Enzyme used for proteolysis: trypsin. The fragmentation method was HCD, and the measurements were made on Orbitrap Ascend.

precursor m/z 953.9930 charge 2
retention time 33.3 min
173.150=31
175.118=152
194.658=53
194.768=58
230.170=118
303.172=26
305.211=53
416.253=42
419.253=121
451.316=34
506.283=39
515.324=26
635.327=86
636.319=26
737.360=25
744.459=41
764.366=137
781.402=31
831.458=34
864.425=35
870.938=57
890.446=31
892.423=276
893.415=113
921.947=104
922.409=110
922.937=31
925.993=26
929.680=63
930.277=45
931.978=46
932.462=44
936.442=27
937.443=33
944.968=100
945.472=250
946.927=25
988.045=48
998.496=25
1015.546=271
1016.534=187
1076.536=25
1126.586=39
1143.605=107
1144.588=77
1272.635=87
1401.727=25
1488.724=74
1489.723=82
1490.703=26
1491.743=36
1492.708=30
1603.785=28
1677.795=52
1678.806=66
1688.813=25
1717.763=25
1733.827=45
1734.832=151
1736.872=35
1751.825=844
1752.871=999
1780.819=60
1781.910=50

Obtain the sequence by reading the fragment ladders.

The neutral mass is 1905.971 Da for the 2+ precursor at m/z 953.9930.

Reading the y ions from the C-terminus, with water plus a proton (19.018) as the start:
y1 175.118: +156.100 = R
y2 303.172: +128.054 = Q
y3 416.253: +113.081 = L/I
y4 515.324: +99.071 = V
y? 831.458: +316.134 = a gap that fits C(+57.02) + R (order open)
y? 1015.546: +184.088 = a gap that fits P + S (order open)
y? 1143.605: +128.059 = Q
y? 1272.635: +129.030 = E
y? 1488.724: +216.089 = a gap that fits D + T, or E + S (order open)
Whole peptide (MH+) minus the last y ion: 418.25 = N with the terminal +304.21

b ions read from the N-terminal end; the starting point is a proton (1.007):
b1 419.253: +418.246 = N with the terminal +304.21
b2 506.283: +87.030 = S
b3 635.327: +129.044 = E
b4 764.366: +129.039 = E
b5 892.423: +128.057 = Q

So far the sequence reads (tmtpro)-NSEEQ[184.088 Da][316.134 Da]VLQR, with masses in place of the unread parts. Mass does not tell L from I, so L stands for either.

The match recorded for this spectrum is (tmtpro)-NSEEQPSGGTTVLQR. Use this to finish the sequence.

The gap of 184.088 is PS, calculated 184.085.
The gap of 316.134 is GGTT, calculated 316.138.
Whole peptide: calculated 1905.972 Da, measured 1905.971.

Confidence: very likely, 90%
Peak identities: 175.118 is y1 | 303.172 is y2 | 416.253 is y3 | 515.324 is y4 | 831.458 is y8 | 1015.546 is y10 | 1143.605 is y11 | 1272.635 is y12 | 1488.724 is y14 | 419.253 is b1 | 506.283 is b2 | 635.327 is b3 | 764.366 is b4 | 892.423 is b5 | 1491.743 is b12 | 998.496 is y10-NH3 | 1126.586 is y11-NH3 | 864.425 is a5 | 944.968 is precursor-H2O²⁺ | 945.472 is precursor-NH3²⁺ | 305.211 is whole tag | 1489.723 is y14 iso1